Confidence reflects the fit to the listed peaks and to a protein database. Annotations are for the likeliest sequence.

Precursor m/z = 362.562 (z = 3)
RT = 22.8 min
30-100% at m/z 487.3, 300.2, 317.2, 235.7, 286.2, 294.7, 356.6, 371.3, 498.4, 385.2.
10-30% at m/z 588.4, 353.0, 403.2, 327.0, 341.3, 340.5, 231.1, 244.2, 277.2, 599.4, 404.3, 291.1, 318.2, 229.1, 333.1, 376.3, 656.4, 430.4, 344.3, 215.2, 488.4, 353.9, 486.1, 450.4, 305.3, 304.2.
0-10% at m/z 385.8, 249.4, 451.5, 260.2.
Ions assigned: y5 2+ (244.2); y2 (260.2); y6 2+ (294.7); b5 2+ (300.2); y3 (317.2); prec-H2O 3+ (356.6); b3 or b7 2+ (385.2); y4 (430.4); y5 (487.3); y5 iso1 (488.4); b4 (498.4); y6 (588.4); b5 (599.4); b6 (656.4)
Leading candidate: VREITGLGLK (firm, 99%)
Modified residues: none
Formula: C48H88N14O14
Intensity explained: 51%
Bond coverage: 5 of 9
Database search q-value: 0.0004
From protein: Large ribosomal subunit protein bL12 (rplL, P02394)
Organism: Bacillus subtilis
Observed mass: 1084.664 Da
Peptide ends: one end was not made by the enzyme
Order not fixed by the main ion series: V1-I4, L9-K10

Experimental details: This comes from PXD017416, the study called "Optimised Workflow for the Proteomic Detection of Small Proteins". The origin of the sample is Bacillus subtilis subsp. subtilis str. 168. Sample details: strain: 168 trp+; material: cells (intracellular proteins); extract: Lys-C digest; method: LTQ Orbitrap Elite, CID. The fragments were produced by CID. MS2 resolution: low (0.5 m/z tolerance).